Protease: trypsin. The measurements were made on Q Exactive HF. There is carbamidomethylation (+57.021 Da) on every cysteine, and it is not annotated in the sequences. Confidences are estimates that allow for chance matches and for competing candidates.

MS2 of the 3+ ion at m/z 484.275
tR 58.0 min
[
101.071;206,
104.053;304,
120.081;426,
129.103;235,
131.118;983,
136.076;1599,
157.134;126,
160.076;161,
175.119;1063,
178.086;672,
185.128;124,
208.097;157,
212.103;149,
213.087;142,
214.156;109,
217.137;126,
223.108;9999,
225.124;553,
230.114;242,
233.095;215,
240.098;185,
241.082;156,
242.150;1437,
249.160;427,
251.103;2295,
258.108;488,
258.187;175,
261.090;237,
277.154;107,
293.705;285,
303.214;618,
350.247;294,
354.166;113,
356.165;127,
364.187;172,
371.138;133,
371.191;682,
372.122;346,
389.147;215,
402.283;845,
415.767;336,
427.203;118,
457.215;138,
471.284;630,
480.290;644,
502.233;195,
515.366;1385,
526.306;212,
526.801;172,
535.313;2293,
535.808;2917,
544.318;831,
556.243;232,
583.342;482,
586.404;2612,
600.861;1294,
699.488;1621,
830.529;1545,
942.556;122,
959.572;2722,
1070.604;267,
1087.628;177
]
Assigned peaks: no ion series assigned
Peptide: none found
Observed mass: 1449.803 Da